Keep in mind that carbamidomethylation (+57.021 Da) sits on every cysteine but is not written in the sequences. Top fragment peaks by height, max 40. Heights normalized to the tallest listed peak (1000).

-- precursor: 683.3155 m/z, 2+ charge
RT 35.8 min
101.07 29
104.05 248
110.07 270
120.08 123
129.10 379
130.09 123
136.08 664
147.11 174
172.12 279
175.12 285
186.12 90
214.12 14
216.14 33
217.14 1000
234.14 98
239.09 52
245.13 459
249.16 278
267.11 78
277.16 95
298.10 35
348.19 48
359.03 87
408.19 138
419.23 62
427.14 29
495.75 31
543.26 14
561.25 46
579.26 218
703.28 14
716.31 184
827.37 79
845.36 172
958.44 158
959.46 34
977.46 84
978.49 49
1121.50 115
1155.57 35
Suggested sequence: MLYIEHCANSK
Certainty: near certain, 99%
Mods: only the fixed ones | Molecular formula: C58H92N16O18S2 | Mass error: -3.8 ppm | Explained intensity: 80% | Bonds covered: 9 of 10 | Observed mass: 1364.616 Da | Order not fixed by the main ion series: M1-L2
Ions assigned: a(2)+ 217.14; immonium Y 136.08; b(2)+ 245.13; y(1)-H2O+ 129.10; int. LY-CO 249.16; immonium H 110.07; immonium M 104.05; y(5)+ 579.26; y(6)+ 716.31; y(1)+ 147.11; y(7)+ 845.36; y(8)+ 958.44; b(3)+ 408.19; y(1)-NH3+ 130.09; y(9)+ 1121.50; y(2)+ 234.14; int. LY 277.16; int. EH 267.11; y(4)+ 419.23; y(3)+ 348.19; y(9)++ 561.25; int. HC 298.10; y(2)-H2O+ 216.14; int. EHC 427.14; int. YIEH 543.26

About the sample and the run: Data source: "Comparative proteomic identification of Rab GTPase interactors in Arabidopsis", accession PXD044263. The sample analysed here came from Arabidopsis thaliana. The enzyme used for digestion was trypsin. Data acquired on Q Exactive.